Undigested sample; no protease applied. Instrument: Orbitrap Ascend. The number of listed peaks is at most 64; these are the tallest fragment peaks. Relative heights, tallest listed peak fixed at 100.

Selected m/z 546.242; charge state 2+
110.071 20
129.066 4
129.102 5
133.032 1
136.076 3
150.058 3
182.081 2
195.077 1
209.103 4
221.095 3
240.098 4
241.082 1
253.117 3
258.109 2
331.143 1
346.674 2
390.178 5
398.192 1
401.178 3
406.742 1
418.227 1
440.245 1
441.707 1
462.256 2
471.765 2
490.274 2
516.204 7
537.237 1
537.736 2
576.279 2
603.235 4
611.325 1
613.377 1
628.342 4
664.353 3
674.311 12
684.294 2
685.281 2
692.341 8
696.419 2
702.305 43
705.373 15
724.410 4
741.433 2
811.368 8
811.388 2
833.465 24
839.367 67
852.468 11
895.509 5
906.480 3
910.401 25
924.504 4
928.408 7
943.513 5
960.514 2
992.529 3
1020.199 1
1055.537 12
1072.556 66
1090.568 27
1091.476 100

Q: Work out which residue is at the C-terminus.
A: It is tyrosine (Y).

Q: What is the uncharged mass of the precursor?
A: 1090.469 Da, found by subtracting 1.00728 from the m/z and multiplying the difference by 2.

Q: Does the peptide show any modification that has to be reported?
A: No, none to report.

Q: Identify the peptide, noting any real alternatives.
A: REDDSVHAY (prob. 99%)

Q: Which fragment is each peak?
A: 1091.476 is precursor, 839.367 is b7, 702.305 is b6, 910.401 is b8, 110.071 is Imm-H, 674.311 is a6, 811.368 is a7, 516.204 is b4, 390.178 is y3, 603.235 is b5, 253.117 is y2, 401.178 is b3, 136.076 is Imm-Y, 576.279 is y5, 182.081 is y1, 685.281 is b6-NH3, 684.294 is b6-H2O, 537.237 is precursor-H2O²⁺

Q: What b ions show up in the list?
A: b3, b4, b5, b6, b7 and b8.